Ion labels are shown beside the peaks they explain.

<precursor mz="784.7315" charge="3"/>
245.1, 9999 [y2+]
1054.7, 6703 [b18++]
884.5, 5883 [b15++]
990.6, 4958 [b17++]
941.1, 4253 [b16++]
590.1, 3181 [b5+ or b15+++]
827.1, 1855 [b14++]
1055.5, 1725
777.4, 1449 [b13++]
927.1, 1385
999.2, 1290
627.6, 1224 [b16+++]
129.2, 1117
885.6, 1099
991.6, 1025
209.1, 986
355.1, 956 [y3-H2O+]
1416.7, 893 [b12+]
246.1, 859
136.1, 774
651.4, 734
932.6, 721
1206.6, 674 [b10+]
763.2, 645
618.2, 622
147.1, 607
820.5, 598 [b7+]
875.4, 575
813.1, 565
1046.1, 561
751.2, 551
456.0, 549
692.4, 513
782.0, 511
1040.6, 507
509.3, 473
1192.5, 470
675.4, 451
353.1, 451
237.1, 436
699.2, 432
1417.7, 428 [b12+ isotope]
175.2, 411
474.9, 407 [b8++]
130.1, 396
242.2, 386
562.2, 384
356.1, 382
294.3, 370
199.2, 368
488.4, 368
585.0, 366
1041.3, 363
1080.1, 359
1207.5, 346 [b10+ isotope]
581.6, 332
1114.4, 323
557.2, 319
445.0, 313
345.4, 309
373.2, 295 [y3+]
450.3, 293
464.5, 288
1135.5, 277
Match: YGVNRTEKEEPIHVDIVQPE
Certainty: secure, 99%
Molecular formula: C103H162N28O35 | Error: -1.3 ppm | Intensity explained: 62% | Bonds covered: 10 of 19 | Protein match: Protein farnesyltransferase/geranylgeranyltransferase type-1 subunit alpha (fnta.S, A9ULW7) | Organism: Xenopus laevis | Stretches of unproven order: Y1-E7, P11-I12, P19-E20

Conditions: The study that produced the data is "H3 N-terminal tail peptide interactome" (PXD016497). Derived from Xenopus laevis. Protein digestion was performed with trypsin. Recorded with HCD fragmentation (instrument: Orbitrap Fusion). Expect fragment mass errors of up to 0.5 m/z.